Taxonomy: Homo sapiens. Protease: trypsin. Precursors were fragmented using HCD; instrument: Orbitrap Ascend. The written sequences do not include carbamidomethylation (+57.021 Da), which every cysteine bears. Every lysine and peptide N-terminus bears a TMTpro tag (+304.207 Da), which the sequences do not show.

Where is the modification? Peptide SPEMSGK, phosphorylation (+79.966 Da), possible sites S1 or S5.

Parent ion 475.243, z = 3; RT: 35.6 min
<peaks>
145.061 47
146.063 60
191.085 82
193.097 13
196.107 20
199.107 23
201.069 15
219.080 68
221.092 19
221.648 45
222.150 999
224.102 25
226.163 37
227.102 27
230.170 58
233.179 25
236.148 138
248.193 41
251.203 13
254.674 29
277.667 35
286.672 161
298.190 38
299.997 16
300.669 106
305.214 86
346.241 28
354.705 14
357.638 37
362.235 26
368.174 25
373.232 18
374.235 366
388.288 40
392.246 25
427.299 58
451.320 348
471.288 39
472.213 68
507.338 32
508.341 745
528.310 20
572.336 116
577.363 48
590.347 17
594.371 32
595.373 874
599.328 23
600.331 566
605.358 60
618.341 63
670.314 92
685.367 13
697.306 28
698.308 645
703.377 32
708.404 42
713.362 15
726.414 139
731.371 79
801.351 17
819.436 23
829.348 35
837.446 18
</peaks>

S1 accounts for y3 at 595.373, b3 at 698.308 and y4 at 726.414, which S5 cannot do. The modification is placed on S1, which gives S[Phospho]PEMSGK.

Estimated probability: 99%
Fragment assignments: [(595.37, "y3"), (508.34, "y2"), (698.31, "b3"), (600.33, "b3-H3PO4"), (451.32, "y1"), (726.41, "y4"), (670.31, "a3"), (305.21, "tag ion"), (191.09, "int. MS-CO"), (731.37, "b4-H3PO4"), (219.08, "int. MS"), (472.21, "b1"), (577.36, "y3-H2O"), (145.06, "int. SG"), (708.40, "y4-H2O"), (471.29, "b2-H3PO4"), (298.19, "y3++"), (226.16, "y1++"), (829.35, "b4"), (254.67, "y2++"), (227.10, "int. PE"), (199.11, "int. PE-CO"), (837.45, "y5-H2O"), (801.35, "a4"), (201.07, "int. MS-H2O"), (354.71, "y4-H2O++")]